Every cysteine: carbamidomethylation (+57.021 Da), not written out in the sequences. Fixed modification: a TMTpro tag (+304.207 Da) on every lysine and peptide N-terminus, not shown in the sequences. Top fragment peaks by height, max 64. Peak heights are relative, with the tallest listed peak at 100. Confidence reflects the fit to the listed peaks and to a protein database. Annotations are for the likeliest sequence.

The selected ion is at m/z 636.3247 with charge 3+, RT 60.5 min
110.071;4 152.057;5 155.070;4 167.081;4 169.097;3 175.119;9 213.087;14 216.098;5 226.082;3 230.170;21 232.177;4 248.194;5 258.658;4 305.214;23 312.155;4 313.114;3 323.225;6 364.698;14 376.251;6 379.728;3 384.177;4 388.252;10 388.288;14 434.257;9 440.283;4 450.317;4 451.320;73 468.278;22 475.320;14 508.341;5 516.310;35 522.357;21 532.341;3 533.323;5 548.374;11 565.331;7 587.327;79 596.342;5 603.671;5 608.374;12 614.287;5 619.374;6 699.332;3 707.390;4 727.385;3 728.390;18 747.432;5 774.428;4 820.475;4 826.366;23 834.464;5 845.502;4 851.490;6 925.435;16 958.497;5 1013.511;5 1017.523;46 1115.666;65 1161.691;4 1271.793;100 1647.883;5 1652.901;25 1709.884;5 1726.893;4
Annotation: {"whole tag": 305.214, "PDV internal": 312.155, "y1": 451.320, "b2-98": 516.310, "y2": 522.357, "precursor-98(3+)": 603.671, "b2": 614.287, "y3-17": 619.374, "b4-98": 728.390, "y4-17": 747.432, "b4": 826.366, "y5-17": 834.464, "y5": 851.490, "b5": 925.435, "b6-98": 958.497}
Top hit: T[+79.9663]QPDVMSQNAK - 0.99
Mods: phosphorylation on T1 | Precursor error: +0.3 ppm | Share of listed intensity explained: 29% | Bonds covered: 6 of 10 | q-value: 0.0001 | Protein: Serine/threonine-protein kinase SMG1 (Smg1, Q8BKX6) | Location: 3547-3557 | Precursor neutral mass: 1905.952 Da | Residues the ladder does not order: T1-Q2, P3-D4, S7-N9

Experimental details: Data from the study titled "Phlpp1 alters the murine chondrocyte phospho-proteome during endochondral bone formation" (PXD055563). The sample was prepared from Mus musculus. Sample conditions: material: chondrocytes; extract: phosphopeptide enriched (Fe-NTA); fraction: 05. Digestion was done with trypsin. Spectrometer: Orbitrap Fusion Lumos.